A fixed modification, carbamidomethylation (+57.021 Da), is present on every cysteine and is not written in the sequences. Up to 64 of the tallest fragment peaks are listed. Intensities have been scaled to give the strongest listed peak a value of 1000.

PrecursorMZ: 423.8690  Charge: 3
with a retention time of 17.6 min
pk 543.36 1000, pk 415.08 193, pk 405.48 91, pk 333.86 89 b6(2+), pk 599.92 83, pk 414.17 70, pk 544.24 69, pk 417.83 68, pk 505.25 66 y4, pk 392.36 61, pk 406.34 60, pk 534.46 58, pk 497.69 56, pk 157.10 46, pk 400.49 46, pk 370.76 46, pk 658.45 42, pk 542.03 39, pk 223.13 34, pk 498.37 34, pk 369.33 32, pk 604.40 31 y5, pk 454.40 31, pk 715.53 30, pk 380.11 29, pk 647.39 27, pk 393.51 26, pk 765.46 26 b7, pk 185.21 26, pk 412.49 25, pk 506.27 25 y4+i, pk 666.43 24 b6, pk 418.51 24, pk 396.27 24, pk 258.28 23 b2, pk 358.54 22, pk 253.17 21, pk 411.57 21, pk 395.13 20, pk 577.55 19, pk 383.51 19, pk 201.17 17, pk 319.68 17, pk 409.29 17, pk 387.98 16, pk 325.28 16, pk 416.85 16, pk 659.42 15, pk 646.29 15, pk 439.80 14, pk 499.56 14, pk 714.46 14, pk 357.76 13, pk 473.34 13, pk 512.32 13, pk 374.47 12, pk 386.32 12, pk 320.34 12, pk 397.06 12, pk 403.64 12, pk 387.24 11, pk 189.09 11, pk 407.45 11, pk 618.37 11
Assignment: CPEAHAVFLEP
Assignment confidence: 80%
Precursor neutral mass: 1268.585 Da

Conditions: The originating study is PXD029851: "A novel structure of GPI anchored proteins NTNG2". Species sampled: Homo sapiens. Conditions of this sample: strain: Expi293F; material: purified protein from PI-PLC-released cell supernatant; genotype: transient expression of HA-NTNG2; extract: HA affinity purification, in-gel chymotrypsin digest. Digest: chymotrypsin. MS/MS acquired on LTQ Orbitrap Velos. Expect fragment mass errors of up to 0.5 m/z.